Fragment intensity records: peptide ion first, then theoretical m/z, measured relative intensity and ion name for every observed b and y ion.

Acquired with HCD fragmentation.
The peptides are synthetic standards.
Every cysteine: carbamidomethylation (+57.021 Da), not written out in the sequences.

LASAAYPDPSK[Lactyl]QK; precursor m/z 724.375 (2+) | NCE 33
> 147.113 | 8% <y1>
> 185.128 | 16% <b2>
> 272.160 | 27% <b3>
> 275.171 | 5% <y2>
> 343.198 | 10% <b4>
> 414.235 | 9% <b5>
> 436.230 | 7% <y7^2>
> 475.287 | 14% <y3>
> 517.761 | 3% <y8^2>
> 562.320 | 3% <y4>
> 577.298 | 4% <b6>
> 659.372 | 100% <y5>
> 774.399 | 5% <y6>
> 871.452 | 91% <y7>
> 973.463 | 2% <b10>
> 1034.515 | 32% <y8>
> 1105.552 | 12% <y9>
> 1176.589 | 12% <y10>
> 1263.622 | 8% <y11>
> 1334.659 | 2% <y12>

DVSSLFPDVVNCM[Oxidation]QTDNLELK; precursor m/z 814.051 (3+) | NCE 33
> 147.113 | 43% <y1>
> 215.103 | 100% <b2>
> 260.197 | 44% <y2>
> 302.135 | 15% <b3>
> 389.167 | 7% <b4>
> 389.239 | 20% <y3>
> 502.251 | 13% <b5>
> 502.324 | 13% <y4>
> 616.366 | 31% <y5>
> 649.319 | 11% <b6>
> 731.393 | 23% <y6>
> 746.372 | 6% <b7>
> 832.441 | 37% <y7>
> 960.500 | 24% <y8>
> 1107.535 | 23% <y9>

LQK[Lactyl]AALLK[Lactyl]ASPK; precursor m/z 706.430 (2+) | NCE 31
> 147.113 | 24% <y1>
> 242.150 | 100% <b2>
> 244.166 | 30% <y2>
> 331.198 | 22% <y3>
> 402.235 | 16% <y4>
> 442.266 | 35% <b3>
> 513.303 | 5% <b4>
> 541.334 | 1% <b9^2>
> 584.340 | 5% <b5>
> 585.858 | 4% <y10^2>
> 602.351 | 15% <y5>
> 633.377 | 1% <b11^2>
> 649.888 | 2% <y11^2>
> 697.424 | 2% <b6>
> 715.435 | 17% <y6>
> 810.508 | 2% <b7>
> 828.519 | 20% <y7>
> 899.556 | 46% <y8>
> 970.593 | 51% <y9>
> 1170.709 | 46% <y10>
> 1298.768 | 1% <y11>

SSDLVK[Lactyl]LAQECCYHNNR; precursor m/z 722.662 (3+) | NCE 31
> 175.071 | 27% <b2>
> 175.119 | 100% <y1>
> 289.162 | 17% <y2>
> 290.098 | 92% <b3>
> 403.182 | 81% <b4>
> 502.251 | 16% <b5>
> 540.264 | 81% <y4>
> 572.298 | 12% <b10^2>
> 676.267 | 1% <y10^2>
> 702.367 | 2% <b6>
> 703.327 | 11% <y5>
> 882.390 | 26% <b14^2>
> 882.401 | 26% <y13^2>
> 886.488 | 4% <b8>
> 939.411 | 27% <b15^2>
> 996.433 | 2% <b16^2>
> 1039.973 | 3% <y16^2>
> 1143.589 | 15% <b10>